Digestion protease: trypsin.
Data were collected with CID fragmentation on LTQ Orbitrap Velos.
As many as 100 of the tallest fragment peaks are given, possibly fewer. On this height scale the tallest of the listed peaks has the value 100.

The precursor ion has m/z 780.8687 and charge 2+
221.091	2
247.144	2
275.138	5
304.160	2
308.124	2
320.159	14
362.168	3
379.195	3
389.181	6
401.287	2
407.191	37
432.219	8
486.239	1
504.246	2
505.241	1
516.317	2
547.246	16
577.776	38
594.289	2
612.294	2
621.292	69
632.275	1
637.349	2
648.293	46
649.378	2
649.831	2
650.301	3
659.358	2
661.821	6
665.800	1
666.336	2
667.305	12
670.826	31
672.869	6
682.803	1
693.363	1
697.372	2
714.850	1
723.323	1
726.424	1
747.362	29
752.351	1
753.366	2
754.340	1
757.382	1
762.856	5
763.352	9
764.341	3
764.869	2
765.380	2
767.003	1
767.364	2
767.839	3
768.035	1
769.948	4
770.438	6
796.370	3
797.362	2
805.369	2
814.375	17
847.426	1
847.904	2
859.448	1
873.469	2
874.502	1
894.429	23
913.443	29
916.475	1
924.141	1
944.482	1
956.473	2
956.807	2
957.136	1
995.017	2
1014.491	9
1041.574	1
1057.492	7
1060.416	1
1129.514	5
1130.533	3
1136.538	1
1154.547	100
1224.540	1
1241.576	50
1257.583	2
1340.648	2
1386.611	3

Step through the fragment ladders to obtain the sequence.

Taking the precursor at m/z 780.8687 with its charge of 2+, we get a neutral mass of 1559.723 Da.

y ladder (C-terminus first), start = water + proton (19.018):
y2 304.160: +285.142 = a gap that could be E + R, or V + W
y3 432.219: +128.059 = Q
y4 547.246: +115.027 = D
y5 648.293: +101.047 = T
y6 747.362: +99.069 = V
y7 894.429: +147.067 = F
y8 1057.492: +163.063 = Y
y9 1154.547: +97.055 = P
y10 1241.576: +87.029 = S
y11 1340.648: +99.072 = V
Intact peptide (MH+) less the final y ion: 220.08 = a gap that could be G + Y

From the N-terminus, the b series, with one proton (1.007) as its origin:
b2 221.091: +220.084 = a gap that could be G + Y
b3 320.159: +99.068 = V
b4 407.191: +87.032 = S
b5 504.246: +97.055 = P
b6 667.305: +163.059 = Y
b7 814.375: +147.070 = F
b8 913.443: +99.068 = V
b9 1014.491: +101.048 = T
b10 1129.514: +115.023 = D
b11 1257.583: +128.069 = Q
b12 1386.611: +129.028 = E
End of the b ladder to MH+ - H2O: 156.11 = R

Reading, N- to C-terminus: [gap 220.084]VSPYFVTDQER (unresolved stretches are given as masses).

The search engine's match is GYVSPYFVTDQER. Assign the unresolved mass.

220.084: GY, 220.085 by calculation
Calculated mass 1559.726 Da; observed 1559.723 Da.

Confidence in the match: near certain, 99%
Interpreted peaks: y9 at 1154.547, y10^2+ at 621.292, y10 at 1241.576, y5 at 648.293, y9^2+ at 577.776, b4 at 407.191, y11^2+ at 670.826, b8 at 913.443, y6 at 747.362, y7 at 894.429, b7 at 814.375, y4 at 547.246, b3 at 320.159, b6 at 667.305, b9 at 1014.491, y3 at 432.219, y8 at 1057.492, y11-18^2+ at 661.821, b4-18 at 389.181, b10 at 1129.514, b12 at 1386.611, a4 at 379.195, b7-18 at 796.370, y2 at 304.160, y11 at 1340.648, b5 at 504.246, b11 at 1257.583, internal FV at 247.144, b2 at 221.091, y9-18 at 1136.538, y10-17 at 1224.540, b5-18 at 486.239, y12^2+ at 752.351